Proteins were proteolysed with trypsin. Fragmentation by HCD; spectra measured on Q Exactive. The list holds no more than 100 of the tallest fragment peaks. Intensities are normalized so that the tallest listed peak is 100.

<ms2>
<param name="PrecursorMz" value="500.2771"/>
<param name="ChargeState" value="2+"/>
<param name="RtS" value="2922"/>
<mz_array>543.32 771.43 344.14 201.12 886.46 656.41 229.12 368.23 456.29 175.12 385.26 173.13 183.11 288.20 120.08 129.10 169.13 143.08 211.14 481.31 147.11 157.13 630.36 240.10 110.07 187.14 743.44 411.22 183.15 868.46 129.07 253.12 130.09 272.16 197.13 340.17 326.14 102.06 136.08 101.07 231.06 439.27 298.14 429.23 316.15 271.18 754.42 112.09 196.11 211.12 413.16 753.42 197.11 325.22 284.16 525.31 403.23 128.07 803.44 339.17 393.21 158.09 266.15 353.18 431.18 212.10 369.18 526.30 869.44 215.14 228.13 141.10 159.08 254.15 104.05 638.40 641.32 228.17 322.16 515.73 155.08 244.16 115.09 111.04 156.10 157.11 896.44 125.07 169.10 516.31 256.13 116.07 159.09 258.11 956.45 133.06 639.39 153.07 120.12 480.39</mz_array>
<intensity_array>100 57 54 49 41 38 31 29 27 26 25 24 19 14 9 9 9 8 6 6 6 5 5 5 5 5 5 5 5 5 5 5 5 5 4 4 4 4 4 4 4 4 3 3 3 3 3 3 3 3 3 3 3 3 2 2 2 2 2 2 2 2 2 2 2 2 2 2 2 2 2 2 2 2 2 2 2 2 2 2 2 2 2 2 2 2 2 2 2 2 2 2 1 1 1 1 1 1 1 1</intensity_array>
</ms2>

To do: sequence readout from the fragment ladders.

The neutral mass of the precursor (m/z 500.2771, 2+) is 998.540 Da.

y series | from C-terminus | start H2O + H+ (19.018):
y1 175.12: +156.10 = R
y2 288.20: +113.08 = L/I
y3 385.26: +97.06 = P
y4 456.29: +71.03 = A
y5 543.32: +87.03 = S
y6 656.41: +113.09 = L/I
y7 771.43: +115.02 = D
y8 886.46: +115.03 = D
Remaining mass between the last y ion and MH+: 113.09 = L/I

b series from the N-terminal end, starting value H+ (1.007):
b2 229.12: +228.11 = a mass that would fit D + L/I, or E + V, or M + P
b3 344.14: +115.02 = D

Answer: the peptide is LDDLSAPLR, with calculated mass 998.540 Da. The mass differences alone cannot distinguish L from I.

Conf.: secure, 99%
Peaks accounted for:
immonium R-17: 112.09
int AP-28: 141.10
y1-18: 157.11
y1-17: 158.09
int SA: 159.08
int AP: 169.10
y1: 175.12
int PL-28: 183.15
a2: 201.12
int PL: 211.14
b2: 229.12
int DD: 231.06
int LSA-18: 254.15
int SAP: 256.13
y2-17: 271.18
int LSA: 272.16
y2: 288.20
a3: 316.15
b3-18: 326.14
b3: 344.14
y3-17: 368.23
y3: 385.26
int DDLS: 431.18
y4-17: 439.27
y4: 456.29
y5-18: 525.31
y5: 543.32
y6-18: 638.40
y6-17: 639.39
y6: 656.41
y7-18: 753.42
y7-17: 754.42
y7: 771.43
y8-18: 868.46
y8-17: 869.44
y8: 886.46